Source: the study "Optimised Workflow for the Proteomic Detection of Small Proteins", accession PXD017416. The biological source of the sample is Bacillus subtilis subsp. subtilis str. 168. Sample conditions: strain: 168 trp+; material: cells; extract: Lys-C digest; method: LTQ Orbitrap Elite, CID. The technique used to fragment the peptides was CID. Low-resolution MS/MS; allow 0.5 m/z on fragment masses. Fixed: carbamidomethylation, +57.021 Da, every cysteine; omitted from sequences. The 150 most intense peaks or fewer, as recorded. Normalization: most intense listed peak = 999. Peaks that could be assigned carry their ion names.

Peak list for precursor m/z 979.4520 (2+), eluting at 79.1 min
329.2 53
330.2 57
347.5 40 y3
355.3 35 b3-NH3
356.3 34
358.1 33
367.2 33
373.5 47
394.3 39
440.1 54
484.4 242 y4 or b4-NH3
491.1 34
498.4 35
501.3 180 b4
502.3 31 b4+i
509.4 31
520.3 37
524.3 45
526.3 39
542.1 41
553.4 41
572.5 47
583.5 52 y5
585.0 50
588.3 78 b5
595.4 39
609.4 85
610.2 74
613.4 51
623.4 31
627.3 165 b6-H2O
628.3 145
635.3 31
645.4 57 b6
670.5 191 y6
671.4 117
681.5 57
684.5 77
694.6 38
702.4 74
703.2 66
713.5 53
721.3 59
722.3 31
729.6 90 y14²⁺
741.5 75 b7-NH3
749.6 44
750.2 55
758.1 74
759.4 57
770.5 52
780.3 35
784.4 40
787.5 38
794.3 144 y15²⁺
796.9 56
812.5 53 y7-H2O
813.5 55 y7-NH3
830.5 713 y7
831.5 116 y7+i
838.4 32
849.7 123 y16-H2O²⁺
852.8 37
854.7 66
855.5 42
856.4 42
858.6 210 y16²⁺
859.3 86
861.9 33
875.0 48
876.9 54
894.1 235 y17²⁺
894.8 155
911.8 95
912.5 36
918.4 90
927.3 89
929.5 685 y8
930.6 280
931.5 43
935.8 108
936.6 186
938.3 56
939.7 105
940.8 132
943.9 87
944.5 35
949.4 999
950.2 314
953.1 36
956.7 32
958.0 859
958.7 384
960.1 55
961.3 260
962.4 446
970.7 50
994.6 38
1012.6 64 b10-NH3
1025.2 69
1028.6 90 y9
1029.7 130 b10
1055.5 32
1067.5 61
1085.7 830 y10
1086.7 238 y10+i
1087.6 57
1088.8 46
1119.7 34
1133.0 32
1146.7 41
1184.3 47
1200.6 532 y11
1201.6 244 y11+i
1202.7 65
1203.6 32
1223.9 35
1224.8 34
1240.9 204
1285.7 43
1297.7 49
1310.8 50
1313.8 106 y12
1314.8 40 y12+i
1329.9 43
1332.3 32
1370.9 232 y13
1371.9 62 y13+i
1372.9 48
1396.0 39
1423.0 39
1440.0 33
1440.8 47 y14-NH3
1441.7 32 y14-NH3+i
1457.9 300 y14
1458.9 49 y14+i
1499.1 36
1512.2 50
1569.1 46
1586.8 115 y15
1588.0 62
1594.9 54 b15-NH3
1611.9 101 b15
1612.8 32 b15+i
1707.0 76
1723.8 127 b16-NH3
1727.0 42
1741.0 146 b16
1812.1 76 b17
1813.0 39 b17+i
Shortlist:
  [Carbamyl]-QAEESGLDGVVCSVHEAK (90%)
PTMs: carbamylation on the N-terminus | Monoisotopic mass: 1956.8847 Da | Mass error: +2.4 ppm | Explained intensity: 44% | Bond coverage: 16 of 17 | From protein: Orotidine 5'-phosphate decarboxylase (pyrF, P25971) | Location: 150-167 | Taxon: Bacillus subtilis